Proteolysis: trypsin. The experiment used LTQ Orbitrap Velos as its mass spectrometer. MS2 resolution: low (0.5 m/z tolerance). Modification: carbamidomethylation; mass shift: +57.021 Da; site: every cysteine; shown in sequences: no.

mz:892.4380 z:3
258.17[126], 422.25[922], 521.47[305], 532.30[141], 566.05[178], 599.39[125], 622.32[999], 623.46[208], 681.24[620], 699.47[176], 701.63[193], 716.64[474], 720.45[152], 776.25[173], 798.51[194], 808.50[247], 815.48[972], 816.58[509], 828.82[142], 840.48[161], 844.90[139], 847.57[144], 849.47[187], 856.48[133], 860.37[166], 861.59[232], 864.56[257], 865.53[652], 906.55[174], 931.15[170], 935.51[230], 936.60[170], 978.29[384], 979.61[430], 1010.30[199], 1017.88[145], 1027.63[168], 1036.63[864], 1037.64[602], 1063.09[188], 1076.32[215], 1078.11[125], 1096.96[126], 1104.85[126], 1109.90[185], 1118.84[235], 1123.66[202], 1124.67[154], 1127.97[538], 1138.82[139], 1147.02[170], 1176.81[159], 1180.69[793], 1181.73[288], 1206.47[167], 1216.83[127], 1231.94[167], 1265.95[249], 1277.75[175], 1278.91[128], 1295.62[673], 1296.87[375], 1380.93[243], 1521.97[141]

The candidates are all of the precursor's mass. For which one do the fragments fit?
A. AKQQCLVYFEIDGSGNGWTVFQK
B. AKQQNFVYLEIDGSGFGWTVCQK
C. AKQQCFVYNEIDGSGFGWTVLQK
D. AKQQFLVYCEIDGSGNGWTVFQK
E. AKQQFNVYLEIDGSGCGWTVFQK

Answer: D, AKQQFLVYCEIDGSGNGWTVFQK. Matching the b and y ions to the spectrum gives 16 for A, 2 for B, 2 for C, 20 for D and 11 for E.

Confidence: 0.99
Peak assignments:
y2-NH3 258.17
y3 422.25
y4 521.47
y5 622.32
y5 13C 623.46
b6-NH3 699.47
b6 716.64
b7-NH3 798.51
y6 808.50
b7 815.48
b7 13C 816.58
y7-H2O 847.57
y7 865.53
y16^2 931.15
y8 979.61
b18^2 1027.63
y9 1036.63
y9 13C 1037.64
b19^2 1078.11
b20-H2O^2 1118.84
y10 1123.66
y10 13C 1124.67
b20^2 1127.97
b9 1138.82
y11 1180.69
y11 13C 1181.73
y12 1295.62
b11 1380.93